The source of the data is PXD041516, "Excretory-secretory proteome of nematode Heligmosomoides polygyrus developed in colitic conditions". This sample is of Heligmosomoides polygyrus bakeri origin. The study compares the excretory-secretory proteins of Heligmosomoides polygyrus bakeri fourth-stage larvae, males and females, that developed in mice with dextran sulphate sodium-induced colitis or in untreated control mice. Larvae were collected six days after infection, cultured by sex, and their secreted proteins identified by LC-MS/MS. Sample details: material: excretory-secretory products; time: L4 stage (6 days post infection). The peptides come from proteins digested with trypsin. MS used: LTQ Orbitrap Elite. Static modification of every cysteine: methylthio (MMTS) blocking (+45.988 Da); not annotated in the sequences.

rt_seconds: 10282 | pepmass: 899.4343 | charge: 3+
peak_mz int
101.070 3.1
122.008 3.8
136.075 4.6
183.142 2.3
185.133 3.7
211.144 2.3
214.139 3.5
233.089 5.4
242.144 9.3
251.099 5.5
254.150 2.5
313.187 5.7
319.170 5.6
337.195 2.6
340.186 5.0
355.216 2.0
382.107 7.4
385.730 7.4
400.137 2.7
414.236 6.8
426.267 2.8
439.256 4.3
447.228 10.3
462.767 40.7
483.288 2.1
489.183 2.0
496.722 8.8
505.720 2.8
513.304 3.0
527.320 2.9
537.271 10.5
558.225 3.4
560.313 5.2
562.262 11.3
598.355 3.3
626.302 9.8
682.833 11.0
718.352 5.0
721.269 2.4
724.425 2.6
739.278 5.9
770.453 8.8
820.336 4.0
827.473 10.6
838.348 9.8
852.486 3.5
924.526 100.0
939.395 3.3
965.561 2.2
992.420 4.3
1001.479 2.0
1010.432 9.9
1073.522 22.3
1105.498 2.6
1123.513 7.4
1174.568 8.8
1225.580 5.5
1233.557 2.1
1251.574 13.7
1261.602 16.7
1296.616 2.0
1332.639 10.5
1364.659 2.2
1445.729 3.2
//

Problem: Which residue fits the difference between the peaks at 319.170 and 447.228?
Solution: The two peaks differ by 128.058; this matches glutamine (Q), residue mass 128.059.

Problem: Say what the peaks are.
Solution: 319.170: y3 | 447.228: y4 | 560.313: y5 | 770.453: y7 | 385.730: y7 2+ | 827.473: y8 | 414.236: y8 2+ | 924.526: y9 | 462.767: y9 2+ | 1073.522: y10 | 1174.568: y11 | 1261.602: y12 | 1332.639: y13 | 1445.729: y14 | 251.099: b2 | 739.278: b6 | 838.348: b7 | 939.395: b8 | 1010.432: b9 | 1123.513: b10 | 1251.574: b11 | 1364.659: b12 | 233.089: b2-H2O | 721.269: b6-H2O | 820.336: b7-H2O | 992.420: b9-H2O | 1105.498: b10-H2O | 1233.557: b11-H2O | 211.144: int(PL) | 313.187: int(AIQ) | 340.186: int(PLE) | 439.256: int(PLEV) | 489.183: int(CPLE) | 101.070: Imm-Q | 136.075: Imm-Y

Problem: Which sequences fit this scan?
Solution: YSCPLEVTAIQIASTCPGPLIQSGR
Confidence: almost certain

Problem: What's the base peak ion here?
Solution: Peak m/z 924.526 -> y9: the last 9 residues (PGPLIQSGR), charge 1+.